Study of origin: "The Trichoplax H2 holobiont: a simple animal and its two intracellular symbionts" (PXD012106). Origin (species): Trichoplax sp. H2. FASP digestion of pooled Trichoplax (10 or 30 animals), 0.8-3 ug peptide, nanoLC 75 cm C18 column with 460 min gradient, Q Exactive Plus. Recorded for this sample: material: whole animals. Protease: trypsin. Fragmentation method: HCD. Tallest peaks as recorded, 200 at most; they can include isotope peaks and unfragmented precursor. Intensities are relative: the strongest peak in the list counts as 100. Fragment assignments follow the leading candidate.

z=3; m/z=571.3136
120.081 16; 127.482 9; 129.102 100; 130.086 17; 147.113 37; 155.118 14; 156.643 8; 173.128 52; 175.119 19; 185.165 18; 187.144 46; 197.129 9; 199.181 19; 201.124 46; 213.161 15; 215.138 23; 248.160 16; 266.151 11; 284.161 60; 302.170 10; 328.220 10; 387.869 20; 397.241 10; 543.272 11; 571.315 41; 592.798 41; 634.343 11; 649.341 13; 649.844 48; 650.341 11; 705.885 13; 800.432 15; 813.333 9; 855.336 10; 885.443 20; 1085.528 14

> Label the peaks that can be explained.
y1 +K	147.113
y2 +T	248.160
y6	634.343
y8 +HN	885.443
y10 +AE	1085.528
y10²⁺	543.272
y11²⁺ +V	592.798
y12²⁺ +I	649.341
y13²⁺ +L	705.885
b2 +LS	201.124
b3 +T	302.170
y1-H2O	129.102
y1-NH3	130.086
b3-H2O	284.161
b4-H2O	397.241
a2	173.128
parent³⁺	571.315
IV-CO internal	185.165
TL-CO internal	187.144
TL-H2O internal	197.129
IV internal	213.161
TL internal	215.138

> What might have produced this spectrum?
LSTLIVAEHNGESLTK
Probability: 99%
Alternatives: none

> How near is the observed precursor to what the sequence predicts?
The calculated m/z is 571.3123, so the error is +2.2 ppm.

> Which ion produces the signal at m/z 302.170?
Ion b3 is the peak at m/z 302.170: the first 3 residues (LST), charge 1+.

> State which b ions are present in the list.
b2 and b3.